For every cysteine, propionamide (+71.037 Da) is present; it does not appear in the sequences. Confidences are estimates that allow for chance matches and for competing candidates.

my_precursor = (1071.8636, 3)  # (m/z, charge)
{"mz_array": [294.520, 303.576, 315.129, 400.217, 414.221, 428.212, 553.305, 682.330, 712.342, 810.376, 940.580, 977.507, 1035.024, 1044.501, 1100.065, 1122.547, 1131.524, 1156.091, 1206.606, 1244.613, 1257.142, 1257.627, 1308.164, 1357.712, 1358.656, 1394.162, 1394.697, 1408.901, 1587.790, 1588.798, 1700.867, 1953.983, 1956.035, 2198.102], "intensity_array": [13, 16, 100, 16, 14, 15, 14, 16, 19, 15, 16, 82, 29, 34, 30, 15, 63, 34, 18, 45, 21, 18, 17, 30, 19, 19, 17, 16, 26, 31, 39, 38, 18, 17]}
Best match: AQDLGDTTTLEDPGVITEILSAYQEYKDK 99%
Monoisotopic mass: 3212.5612 Da
Cleavages seen: 16 of 28
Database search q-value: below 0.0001
Observed mass: 3212.569 Da
Order not fixed by the main ion series: A1-D3, G5-T7, P13-V15, T17-E18, A22-Q24, Y26-K29
What each peak is:
m/z 315.129: b3
m/z 977.507: y17 2+
m/z 1131.524: y9
m/z 1244.613: y10
m/z 1700.867: y14
m/z 1953.983: y17
m/z 1156.091: y20 2+
m/z 1044.501: y8
m/z 1588.798: y13 isotope
m/z 1357.712: y11
m/z 1035.024: y18 2+
m/z 1587.790: y13
m/z 1257.142: y22 2+
m/z 1206.606: y21 2+
m/z 2198.102: y19
m/z 682.330: y5
m/z 400.217: a4
m/z 428.212: b4
m/z 553.305: y4

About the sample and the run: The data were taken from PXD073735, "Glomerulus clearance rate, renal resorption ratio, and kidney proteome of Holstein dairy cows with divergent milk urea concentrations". Organism(s): Bos taurus. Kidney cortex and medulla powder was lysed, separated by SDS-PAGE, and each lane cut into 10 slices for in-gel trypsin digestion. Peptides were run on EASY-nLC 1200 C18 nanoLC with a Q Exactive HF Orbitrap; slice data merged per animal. Recorded for this sample: strain: German Holstein; material: kidney cortex and medulla; medium: total mixed ration, 15% crude protein. Enzyme: trypsin. Acquisition instrument: Q Exactive HF.